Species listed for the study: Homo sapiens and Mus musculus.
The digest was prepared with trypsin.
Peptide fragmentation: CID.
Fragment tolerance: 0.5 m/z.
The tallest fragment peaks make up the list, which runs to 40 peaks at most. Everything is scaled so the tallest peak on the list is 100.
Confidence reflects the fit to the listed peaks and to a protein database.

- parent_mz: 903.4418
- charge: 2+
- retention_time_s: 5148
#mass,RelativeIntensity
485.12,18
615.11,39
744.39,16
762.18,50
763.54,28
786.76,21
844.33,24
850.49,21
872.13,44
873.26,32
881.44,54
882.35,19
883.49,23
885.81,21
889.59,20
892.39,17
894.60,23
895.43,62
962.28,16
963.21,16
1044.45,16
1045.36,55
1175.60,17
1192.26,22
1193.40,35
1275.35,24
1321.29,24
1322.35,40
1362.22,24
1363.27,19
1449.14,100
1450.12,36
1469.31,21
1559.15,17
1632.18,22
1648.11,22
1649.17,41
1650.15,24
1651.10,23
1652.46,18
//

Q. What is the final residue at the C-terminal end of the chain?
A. Residue: arginine (R).

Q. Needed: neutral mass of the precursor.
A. Applying (m/z − 1.00728) × 2 yields 1804.869 Da.

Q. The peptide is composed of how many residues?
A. The peptide is 13 residues long.

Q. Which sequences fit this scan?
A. {"[TMT6plex]-QSSTESITEEFYR": "99%"}

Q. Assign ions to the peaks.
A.
y3: 485.12
b4-H2O: 615.11
b5-H2O: 744.39
b5: 762.18
y6: 844.33
p-H2O++: 894.60
b7: 962.28
y8: 1044.45
b8-H2O: 1045.36
b9-NH3: 1175.60
b9: 1192.26
b10: 1321.29

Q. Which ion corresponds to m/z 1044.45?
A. The ion y8 accounts for m/z 1044.45: the last 8 residues (SITEEFYR), charge 1+.

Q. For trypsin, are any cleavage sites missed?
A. No.

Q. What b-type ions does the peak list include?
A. b5, b7, b9 and b10.